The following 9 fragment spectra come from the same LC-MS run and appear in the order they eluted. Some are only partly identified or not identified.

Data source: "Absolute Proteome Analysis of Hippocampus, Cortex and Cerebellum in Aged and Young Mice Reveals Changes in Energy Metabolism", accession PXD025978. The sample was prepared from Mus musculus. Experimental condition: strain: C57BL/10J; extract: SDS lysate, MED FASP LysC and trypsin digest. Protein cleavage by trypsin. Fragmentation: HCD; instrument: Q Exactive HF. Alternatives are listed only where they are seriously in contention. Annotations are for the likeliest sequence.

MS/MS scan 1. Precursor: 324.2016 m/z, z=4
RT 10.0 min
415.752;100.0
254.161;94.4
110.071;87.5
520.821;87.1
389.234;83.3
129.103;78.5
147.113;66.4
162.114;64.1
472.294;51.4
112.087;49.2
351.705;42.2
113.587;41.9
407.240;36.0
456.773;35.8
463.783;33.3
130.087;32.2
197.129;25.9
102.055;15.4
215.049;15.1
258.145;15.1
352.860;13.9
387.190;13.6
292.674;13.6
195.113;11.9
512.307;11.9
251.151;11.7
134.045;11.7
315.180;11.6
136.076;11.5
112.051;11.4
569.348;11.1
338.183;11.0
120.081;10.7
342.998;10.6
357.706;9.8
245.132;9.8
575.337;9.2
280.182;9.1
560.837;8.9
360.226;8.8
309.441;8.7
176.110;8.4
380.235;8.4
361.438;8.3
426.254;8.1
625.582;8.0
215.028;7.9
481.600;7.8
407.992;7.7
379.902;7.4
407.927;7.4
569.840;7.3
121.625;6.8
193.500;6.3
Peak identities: 112.087 imm. R-NH3, 129.103 y1-H2O, 130.087 y1-NH3, 147.113 y1, 176.110 b3 2+, 195.113 int. PP, 254.161 b2, 357.706 y6-NH3 2+, 379.902 y10 3+, 380.235 y10 3+ isotope, 407.240 y7-NH3 2+, 415.752 y7 2+, 463.783 y8-NH3 2+, 472.294 y8 2+, 512.307 y9-NH3 2+, 520.821 y9 2+, 560.837 y10-NH3 2+, 569.348 y10 2+
Rank 1: RPPLVRQGRSK - 85%
Source protein: RELT-like protein 2 (Rell2, Q8BRJ3)

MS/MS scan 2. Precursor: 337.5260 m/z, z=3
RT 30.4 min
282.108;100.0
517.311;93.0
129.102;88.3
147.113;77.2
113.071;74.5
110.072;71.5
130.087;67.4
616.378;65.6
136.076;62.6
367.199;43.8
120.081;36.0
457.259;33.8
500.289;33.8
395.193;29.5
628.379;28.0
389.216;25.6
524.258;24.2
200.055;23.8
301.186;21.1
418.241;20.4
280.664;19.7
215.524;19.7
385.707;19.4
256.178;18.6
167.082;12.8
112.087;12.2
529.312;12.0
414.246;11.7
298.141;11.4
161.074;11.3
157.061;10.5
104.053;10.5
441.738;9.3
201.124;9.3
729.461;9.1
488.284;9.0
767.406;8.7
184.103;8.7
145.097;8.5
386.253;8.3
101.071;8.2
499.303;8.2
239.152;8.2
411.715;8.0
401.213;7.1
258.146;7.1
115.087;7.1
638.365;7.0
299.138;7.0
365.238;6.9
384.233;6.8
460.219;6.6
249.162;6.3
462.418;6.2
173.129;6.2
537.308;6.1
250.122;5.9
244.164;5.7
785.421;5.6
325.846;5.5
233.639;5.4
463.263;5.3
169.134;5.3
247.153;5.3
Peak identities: 112.087 imm. R-NH3, 129.102 y1-H2O, 130.087 y1-NH3, 136.076 imm. Y, 147.113 y1, 258.146 b2, 386.253 a3, 389.216 b6 2+, 414.246 b3, 441.738 y7 2+
Rank 1: KERTVYSK - 70%

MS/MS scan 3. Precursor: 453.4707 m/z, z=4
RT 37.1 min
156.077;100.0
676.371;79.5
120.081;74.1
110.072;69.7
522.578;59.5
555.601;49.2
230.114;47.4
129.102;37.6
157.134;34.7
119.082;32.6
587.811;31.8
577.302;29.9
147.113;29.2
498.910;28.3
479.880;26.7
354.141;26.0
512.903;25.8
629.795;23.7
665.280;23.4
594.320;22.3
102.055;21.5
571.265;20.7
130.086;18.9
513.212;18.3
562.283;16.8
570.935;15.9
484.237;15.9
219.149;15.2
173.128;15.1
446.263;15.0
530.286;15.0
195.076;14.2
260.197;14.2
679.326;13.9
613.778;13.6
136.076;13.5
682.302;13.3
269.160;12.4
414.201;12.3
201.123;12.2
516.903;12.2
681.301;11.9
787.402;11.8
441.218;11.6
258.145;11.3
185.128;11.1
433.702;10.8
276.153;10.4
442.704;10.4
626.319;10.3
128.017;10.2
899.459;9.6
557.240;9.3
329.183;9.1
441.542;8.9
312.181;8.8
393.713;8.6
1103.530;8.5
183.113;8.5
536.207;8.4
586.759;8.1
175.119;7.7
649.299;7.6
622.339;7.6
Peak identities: no assignments
Rank 1: unidentified

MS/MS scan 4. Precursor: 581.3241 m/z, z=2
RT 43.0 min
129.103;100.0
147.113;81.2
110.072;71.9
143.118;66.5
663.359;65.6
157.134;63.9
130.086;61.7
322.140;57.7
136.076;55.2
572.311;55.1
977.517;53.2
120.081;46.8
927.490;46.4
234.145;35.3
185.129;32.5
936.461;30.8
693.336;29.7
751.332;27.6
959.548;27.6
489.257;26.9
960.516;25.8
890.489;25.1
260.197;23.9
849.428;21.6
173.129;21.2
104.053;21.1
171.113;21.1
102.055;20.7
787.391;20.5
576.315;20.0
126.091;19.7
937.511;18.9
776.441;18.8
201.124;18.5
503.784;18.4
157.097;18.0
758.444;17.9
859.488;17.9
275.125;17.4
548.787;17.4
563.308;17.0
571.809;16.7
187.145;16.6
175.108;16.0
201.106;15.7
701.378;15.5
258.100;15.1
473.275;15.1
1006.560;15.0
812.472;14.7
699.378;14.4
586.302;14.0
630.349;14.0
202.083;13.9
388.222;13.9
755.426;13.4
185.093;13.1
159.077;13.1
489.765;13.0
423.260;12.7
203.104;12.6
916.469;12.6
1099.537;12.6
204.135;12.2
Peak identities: 129.103 y1-H2O, 130.086 y1-NH3, 147.113 y1, 157.134 a2, 185.129 b2, 489.257 y8 2+, 663.359 y5, 776.441 y6, 890.489 y7, 977.517 y8
Rank 1: ALSNLSSRWK - 95%
Source protein: Phosphatidate cytidylyltransferase 2 (Cds2, Q99L43)

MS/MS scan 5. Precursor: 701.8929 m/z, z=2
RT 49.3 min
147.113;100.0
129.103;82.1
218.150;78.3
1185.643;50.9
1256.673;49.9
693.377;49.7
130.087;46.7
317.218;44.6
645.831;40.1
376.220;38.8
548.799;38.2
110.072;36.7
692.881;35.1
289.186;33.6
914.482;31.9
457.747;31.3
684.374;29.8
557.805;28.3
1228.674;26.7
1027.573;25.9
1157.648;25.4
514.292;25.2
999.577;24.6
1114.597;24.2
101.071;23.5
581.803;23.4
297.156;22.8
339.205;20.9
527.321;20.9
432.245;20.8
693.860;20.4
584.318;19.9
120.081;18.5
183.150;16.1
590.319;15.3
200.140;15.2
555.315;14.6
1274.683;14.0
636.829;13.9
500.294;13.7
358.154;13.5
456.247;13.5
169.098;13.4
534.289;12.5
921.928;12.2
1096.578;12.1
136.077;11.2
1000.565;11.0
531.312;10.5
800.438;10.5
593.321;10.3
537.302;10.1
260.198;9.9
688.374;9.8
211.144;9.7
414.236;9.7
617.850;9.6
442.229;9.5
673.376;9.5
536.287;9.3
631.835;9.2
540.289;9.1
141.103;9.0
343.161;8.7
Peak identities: no assignments
Rank 1: no peptide assigned

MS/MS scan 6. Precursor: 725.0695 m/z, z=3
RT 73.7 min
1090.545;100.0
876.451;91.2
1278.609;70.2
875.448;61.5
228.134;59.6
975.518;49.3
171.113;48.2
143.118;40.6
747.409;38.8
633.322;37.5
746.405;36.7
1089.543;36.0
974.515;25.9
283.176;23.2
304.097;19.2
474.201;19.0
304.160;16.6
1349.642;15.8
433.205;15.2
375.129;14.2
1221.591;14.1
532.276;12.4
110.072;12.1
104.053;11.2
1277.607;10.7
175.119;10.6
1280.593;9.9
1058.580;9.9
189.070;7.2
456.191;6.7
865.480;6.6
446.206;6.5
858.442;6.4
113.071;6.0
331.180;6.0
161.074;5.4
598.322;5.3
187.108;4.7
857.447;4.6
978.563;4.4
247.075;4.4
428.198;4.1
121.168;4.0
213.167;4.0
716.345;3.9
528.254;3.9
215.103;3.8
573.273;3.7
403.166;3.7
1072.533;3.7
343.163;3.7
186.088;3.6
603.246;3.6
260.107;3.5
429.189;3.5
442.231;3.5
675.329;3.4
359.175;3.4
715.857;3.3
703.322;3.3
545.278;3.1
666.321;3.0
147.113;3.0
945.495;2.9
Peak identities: 110.072 imm. H, 147.113 y1, 186.088 b2, 598.322 b11 2+, 865.480 y8, 945.495 b9, 978.563 y9, 1058.580 b10
Rank 1: NAQVRGGYVLHIGTIYGNLK - 55%
Likely also present: VAGMDVELTVEER, charge 2, m/z 724.36; its peaks: 171.113 b2, 175.119 y1, 228.134 b3, 304.160 y2, 359.175 b4, 433.205 y3, 474.201 b5, 532.276 y4, 573.273 b6, 633.322 y5, 746.405 y6, 875.448 y7, 974.515 y8, 1089.543 y9, 1277.607 y11

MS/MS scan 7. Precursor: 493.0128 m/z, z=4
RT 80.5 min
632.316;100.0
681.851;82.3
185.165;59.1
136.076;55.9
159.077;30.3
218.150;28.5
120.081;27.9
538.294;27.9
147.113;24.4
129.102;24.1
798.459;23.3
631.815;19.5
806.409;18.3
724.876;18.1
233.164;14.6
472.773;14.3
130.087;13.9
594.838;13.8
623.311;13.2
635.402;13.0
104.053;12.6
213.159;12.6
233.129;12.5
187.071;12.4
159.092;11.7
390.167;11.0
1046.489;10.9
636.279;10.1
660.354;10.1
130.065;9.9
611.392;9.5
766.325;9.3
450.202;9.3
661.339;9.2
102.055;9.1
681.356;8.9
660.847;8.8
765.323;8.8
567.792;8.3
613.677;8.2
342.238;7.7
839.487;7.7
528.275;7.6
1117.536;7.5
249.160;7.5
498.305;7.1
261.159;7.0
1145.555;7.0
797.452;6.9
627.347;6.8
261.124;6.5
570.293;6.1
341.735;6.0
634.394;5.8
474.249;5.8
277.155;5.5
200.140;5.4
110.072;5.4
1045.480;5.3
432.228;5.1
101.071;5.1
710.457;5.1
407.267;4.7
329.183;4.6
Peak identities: 102.055 imm. E, 104.053 imm. M, 120.081 imm. F, 129.102 y1-H2O, 130.087 y1-NH3, 136.076 imm. Y, 147.113 y1, 233.164 a2, 261.159 b2, 390.167 int. PYE, 472.773 y8 2+, 538.294 y9 2+, 570.293 b14 3+, 594.838 y10 2+, 660.354 y11 2+, 724.876 y12 2+, 806.409 y13 2+
Rank 1: IFPYEMLMVTNRGRNK - 90%
Source protein: Actin-binding LIM protein 1 (Ablim1, Q8K4G5)
Likely also present: LVERLVEWCEAK, charge 3, m/z 492.26; its peaks: 213.159 b2, 218.150 y2, 450.202 y4, 498.305 b4, 611.392 b5, 636.279 y5, 710.457 b6, 765.323 y6

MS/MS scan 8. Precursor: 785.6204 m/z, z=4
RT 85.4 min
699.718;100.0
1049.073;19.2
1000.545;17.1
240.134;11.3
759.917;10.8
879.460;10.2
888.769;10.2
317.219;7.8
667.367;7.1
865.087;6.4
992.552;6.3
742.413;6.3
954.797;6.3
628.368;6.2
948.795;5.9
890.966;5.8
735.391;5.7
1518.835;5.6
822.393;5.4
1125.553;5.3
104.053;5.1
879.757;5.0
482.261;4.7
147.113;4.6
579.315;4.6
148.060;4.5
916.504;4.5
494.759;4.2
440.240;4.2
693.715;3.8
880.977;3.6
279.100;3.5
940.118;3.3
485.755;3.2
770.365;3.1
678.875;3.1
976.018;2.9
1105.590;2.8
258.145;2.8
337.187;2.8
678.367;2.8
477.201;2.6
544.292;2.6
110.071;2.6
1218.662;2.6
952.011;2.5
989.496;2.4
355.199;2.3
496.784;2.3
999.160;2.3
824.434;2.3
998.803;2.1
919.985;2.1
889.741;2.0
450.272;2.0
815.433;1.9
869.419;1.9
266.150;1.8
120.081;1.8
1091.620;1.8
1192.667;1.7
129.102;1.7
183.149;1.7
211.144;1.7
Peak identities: no assignments
Rank 1: no peptide assigned
Part of the spectrum fits: GSLPPAALEPQTTVIHNPVDGIK, charge 3, m/z 785.43; its peaks: 147.113 y1, 258.145 b3, 317.219 y3, 355.199 b4, 628.368 y6, 742.413 y7, 992.552 y9, 1091.620 y10, 1192.667 y11, 1518.835 y14

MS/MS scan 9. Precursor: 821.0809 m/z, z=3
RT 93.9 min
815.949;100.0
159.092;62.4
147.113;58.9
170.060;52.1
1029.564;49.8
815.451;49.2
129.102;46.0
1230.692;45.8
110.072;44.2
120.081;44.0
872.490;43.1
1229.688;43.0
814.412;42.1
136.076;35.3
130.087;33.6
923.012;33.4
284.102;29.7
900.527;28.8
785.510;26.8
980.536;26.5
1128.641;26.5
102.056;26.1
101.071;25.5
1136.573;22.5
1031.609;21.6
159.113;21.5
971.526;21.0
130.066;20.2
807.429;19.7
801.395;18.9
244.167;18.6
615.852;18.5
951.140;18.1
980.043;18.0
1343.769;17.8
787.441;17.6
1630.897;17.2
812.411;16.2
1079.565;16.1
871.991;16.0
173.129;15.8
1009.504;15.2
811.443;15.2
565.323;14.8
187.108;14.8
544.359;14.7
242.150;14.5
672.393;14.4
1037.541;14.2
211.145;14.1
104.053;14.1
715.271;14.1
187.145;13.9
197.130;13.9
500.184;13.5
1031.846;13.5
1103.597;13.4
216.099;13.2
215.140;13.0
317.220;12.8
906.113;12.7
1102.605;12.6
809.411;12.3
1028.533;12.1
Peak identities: no assignments
Rank 1: no confident match